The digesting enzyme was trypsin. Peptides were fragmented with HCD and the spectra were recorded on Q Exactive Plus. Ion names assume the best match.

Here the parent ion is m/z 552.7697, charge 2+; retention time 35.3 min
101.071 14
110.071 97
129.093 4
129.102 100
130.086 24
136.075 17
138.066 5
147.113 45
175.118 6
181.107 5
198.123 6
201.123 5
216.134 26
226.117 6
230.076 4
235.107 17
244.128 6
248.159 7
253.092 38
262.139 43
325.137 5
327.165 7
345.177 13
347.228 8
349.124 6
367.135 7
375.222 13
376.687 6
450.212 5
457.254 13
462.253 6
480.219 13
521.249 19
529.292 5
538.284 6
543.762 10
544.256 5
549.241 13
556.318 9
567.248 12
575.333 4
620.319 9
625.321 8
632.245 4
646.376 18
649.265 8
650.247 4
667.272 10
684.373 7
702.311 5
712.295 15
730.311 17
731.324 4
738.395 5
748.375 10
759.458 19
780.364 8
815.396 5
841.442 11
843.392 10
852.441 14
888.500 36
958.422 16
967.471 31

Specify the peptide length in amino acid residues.
Peptide length = 9 residues.

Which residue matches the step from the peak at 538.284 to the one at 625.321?
They sit 87.037 apart, and that matches serine (S) (residue mass 87.032).

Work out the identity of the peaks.
147.113 = y1 +K | 262.139 = y2 +D | 375.222 = y3 +L | 538.284 = y4 +Y | 625.321 = y5 +S | 738.395 = y6 +L | 852.441 = y7 +N | 967.471 = y8 +D | 253.092 = b2 +HD | 367.135 = b3 +N | 480.219 = b4 +L | 567.248 = b5 +S | 730.311 = b6 +Y | 843.392 = b7 +L | 958.422 = b8 +D | 129.102 = y1-H2O | 130.086 = y1-NH3 | 244.128 = y2-H2O | 349.124 = b3-H2O | 549.241 = b5-H2O | 712.295 = b6-H2O | 815.396 = a7 | 543.762 = p-H2O++ | 544.256 = p-NH3++ | 201.123 = int(LS) | 230.076 = int(DN) | 110.071 = immonium H | 136.075 = immonium Y

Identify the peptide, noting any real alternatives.
1) HDNLSYLDK (confident)